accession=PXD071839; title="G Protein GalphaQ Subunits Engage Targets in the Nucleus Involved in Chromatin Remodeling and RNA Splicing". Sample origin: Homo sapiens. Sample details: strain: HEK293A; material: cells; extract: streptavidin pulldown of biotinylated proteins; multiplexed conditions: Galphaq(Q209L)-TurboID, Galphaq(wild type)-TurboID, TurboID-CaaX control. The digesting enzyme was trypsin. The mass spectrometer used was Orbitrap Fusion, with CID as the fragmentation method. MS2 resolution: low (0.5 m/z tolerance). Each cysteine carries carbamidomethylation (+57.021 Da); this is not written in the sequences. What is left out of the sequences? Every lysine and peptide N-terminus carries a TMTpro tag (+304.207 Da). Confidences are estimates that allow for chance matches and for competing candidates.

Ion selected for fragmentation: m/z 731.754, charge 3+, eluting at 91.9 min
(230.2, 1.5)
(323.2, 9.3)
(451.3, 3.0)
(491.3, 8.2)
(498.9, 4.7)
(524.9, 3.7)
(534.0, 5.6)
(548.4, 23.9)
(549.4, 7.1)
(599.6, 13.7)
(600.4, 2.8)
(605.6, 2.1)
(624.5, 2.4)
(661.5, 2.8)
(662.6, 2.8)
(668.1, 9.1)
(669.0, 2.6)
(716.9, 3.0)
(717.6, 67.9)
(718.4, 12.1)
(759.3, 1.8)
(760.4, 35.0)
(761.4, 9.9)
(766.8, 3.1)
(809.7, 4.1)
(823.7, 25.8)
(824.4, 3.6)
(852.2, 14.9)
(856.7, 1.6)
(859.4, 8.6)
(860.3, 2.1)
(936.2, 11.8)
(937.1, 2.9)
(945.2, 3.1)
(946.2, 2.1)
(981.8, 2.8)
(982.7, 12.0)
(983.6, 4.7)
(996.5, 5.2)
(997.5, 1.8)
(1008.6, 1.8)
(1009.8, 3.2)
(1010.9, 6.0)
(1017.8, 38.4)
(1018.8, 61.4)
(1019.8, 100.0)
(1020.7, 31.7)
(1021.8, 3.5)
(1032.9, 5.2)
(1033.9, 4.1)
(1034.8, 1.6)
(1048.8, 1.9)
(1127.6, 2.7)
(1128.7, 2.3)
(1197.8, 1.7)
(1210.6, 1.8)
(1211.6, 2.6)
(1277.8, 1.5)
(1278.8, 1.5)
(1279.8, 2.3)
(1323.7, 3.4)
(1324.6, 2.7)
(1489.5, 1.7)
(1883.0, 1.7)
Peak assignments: y1 (451.3), b6^2+ (498.9), y2 (548.4), y2 isotope (549.4), y7^2+ (599.6), y3 (661.5), y8^2+ (668.1), y9^2+ (716.9), b10^2+ (766.8), b11^2+ (823.7), y4 (824.4), b5 (859.4), b5 isotope (860.3), b6 (996.5), b6 isotope (997.5), y7 (1197.8)
Call: VENDPHFIIYLPK
Match confidence: highly likely, 90%
Share of listed intensity explained: 19% | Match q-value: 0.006 | Organism: Homo sapiens | Measured neutral mass: 2192.240 Da